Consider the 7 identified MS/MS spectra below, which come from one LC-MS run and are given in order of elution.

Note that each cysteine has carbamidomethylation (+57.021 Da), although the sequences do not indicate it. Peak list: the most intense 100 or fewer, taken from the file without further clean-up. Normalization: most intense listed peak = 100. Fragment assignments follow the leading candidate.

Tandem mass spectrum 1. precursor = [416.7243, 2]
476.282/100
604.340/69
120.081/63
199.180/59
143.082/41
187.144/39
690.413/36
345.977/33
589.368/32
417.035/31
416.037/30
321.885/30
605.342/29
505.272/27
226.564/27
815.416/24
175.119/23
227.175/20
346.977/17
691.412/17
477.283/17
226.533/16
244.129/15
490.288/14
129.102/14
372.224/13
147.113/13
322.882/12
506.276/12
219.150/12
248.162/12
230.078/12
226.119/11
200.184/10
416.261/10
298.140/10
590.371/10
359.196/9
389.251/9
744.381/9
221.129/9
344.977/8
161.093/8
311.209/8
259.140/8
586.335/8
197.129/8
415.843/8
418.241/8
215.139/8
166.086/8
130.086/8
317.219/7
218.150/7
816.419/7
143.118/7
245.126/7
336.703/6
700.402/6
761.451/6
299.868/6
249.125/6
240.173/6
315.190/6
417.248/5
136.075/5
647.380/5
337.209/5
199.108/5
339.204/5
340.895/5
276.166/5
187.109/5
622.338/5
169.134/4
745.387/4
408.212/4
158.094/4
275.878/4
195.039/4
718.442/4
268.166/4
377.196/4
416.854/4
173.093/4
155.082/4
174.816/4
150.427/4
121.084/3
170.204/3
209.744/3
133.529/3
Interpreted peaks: 129.102 y1-H2O, 130.086 y1-NH3, 147.113 y1, 230.078 b2, 248.162 y2, 359.196 y3-H2O, 408.212 precursor-NH3++, 490.288 y4
Proposed peptides:
1. DNILETK, 90%
Molecular formula: C35H61N9O14
Share of listed intensity explained: 7%
Protein: Flavin reductase like domain-containing protein (FOMPIDRAFT_38483, S8FTC5)
Another precursor seems to contribute: AATISLTR [z=2] - 143.082 b2, 175.119 y1, 244.129 b3, 276.166 y2, 389.251 y3, 476.282 y4, 589.368 y5, 690.413 y6, 761.451 y7

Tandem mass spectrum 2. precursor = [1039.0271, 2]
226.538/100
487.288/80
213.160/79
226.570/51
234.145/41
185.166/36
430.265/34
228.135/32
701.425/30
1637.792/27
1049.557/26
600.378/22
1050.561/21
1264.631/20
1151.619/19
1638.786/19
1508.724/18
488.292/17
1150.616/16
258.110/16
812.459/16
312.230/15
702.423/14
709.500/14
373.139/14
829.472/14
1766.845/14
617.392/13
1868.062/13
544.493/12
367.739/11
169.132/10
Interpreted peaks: 185.166 a2, 213.160 b2, 228.135 internal VQ, 234.145 y2, 258.110 internal QE, 312.230 b3, 373.139 internal QED, 430.265 y4, 487.288 y5, 488.292 y5 isotope, 600.378 y6, 701.425 y7, 702.423 y7 isotope, 812.459 y8-NH3, 829.472 y8, 1049.557 y10, 1050.561 y10 isotope, 1150.616 y11, 1151.619 y11 isotope, 1264.631 y12, 1508.724 y14, 1637.792 y15, 1638.786 y15 isotope
Proposed peptides:
1. LVVQEDENTGYQTLGPVSK, 99%
Molecular formula: C90H145N23O33
Share of listed intensity explained: 73%

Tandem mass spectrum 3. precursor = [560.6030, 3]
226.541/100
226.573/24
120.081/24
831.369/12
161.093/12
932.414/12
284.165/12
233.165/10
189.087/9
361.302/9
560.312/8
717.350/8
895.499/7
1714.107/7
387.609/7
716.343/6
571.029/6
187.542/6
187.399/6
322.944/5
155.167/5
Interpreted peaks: 120.081 imm(F), 161.093 a2, 189.087 b2, 284.165 b3-H2O, 716.343 y6, 831.369 y7, 932.414 y8
Proposed peptides:
1. TSLFGELTDDVSMHK, 90%
Molecular formula: C72H114N18O26S
Share of listed intensity explained: 29%
Protein: NADH:ubiquinone oxidoreductase intermediate-associated protein 30 domain-containing protein (FOMPIDRAFT_1128024, S8F7R2)

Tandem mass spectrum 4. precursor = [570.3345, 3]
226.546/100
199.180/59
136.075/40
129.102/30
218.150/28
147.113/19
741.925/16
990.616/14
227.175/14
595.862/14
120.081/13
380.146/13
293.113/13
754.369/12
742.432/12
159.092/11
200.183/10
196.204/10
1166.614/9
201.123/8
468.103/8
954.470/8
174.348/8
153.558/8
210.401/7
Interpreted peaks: 120.081 imm(F), 129.102 y1-H2O, 136.075 imm(Y), 147.113 y1, 199.180 a2, 200.183 a2 isotope, 201.123 y2-NH3, 218.150 y2, 227.175 b2, 293.113 internal YE, 380.146 internal YES, 595.862 y11++, 741.925 y13++, 742.432 y13++ isotope, 990.616 y9
Proposed peptides:
1. IIYESLFKEGVLVAK, 90%
Molecular formula: C82H133N17O22
Share of listed intensity explained: 63%

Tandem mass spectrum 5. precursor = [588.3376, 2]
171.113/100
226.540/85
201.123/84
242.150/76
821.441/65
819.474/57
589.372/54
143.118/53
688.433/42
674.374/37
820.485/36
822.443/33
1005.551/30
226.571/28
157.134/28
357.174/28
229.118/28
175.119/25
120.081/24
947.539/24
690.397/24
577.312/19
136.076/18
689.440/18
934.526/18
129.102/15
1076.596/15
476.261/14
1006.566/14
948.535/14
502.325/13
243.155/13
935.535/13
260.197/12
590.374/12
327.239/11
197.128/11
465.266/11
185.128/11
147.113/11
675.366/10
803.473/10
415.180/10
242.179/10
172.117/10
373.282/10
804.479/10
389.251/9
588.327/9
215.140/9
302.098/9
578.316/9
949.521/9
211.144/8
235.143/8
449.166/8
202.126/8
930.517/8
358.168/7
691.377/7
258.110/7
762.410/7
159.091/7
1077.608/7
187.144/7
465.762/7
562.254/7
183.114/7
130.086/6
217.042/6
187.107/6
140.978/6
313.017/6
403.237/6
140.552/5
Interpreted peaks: 120.081 imm(F), 129.102 y1-H2O, 130.086 y1-NH3, 143.118 a2, 147.113 y1, 171.113 b2, 172.117 b2 isotope, 242.150 b3, 243.155 b3 isotope, 260.197 y2, 302.098 internal GDE, 373.282 y3, 403.237 internal AALF, 415.180 internal GDEL, 449.166 internal FGDE, 502.325 y4, 674.374 y6, 821.441 y7, 822.443 y7 isotope, 934.526 y8, 935.535 y8 isotope, 1076.596 y10, 1077.608 y10 isotope
Proposed peptides:
1. VAALFGDELLK, 99%
Molecular formula: C55H90N12O16
Share of listed intensity explained: 38%
Protein: Oxidoreductase AflY (FOMPIDRAFT_1025427, S8FCW0)
Another precursor seems to contribute: LGAELLTPFGR [z=2] - 175.119 y1, 476.261 y4, 577.312 y5, 690.397 y6, 803.473 y7

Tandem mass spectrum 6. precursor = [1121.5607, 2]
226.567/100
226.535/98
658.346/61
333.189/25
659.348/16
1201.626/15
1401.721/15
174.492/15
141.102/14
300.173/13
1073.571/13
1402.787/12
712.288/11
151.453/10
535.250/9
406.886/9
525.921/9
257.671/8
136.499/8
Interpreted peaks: 300.173 b2, 333.189 y3, 658.346 y6, 659.348 y6 isotope, 1073.571 y10, 1201.626 y11, 1401.721 y13
Proposed peptides:
1. LWYSGAYTVQTNTVPLDTGR, 90%
Molecular formula: C101H152N26O32
Share of listed intensity explained: 34%
Protein: Phosphatidyl-N-methylethanolamine N-methyltransferase (FOMPIDRAFT_99644, S8FCG9)

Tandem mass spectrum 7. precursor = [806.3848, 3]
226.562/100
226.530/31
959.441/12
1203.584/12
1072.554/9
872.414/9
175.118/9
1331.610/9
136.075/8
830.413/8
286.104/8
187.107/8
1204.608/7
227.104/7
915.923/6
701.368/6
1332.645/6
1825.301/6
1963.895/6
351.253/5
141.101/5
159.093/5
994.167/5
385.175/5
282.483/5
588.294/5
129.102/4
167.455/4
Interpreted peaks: 159.093 imm(W), 175.118 y1, 286.104 b3-H2O, 385.175 b4-H2O, 588.294 y4, 701.368 y5, 830.413 y6, 872.414 y13++, 915.923 y14++, 959.441 y7, 1072.554 y8, 1203.584 y9, 1331.610 y10
Proposed peptides:
1. ESSVAISPEWQMLEEIEFHR, 90%
Molecular formula: C107H161N27O35S
Share of listed intensity explained: 33%

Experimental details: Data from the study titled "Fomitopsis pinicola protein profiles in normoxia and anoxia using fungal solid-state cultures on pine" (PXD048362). Origin (species): Fomitopsis pinicola. Proteins run briefly into SDS-PAGE, excised as a single band, trypsin digested; peptides analysed by LC-MS/MS on an Orbitrap (Q-Exactive HF / Exploris 480). Protease used: trypsin. The instrument used was Orbitrap Exploris 480.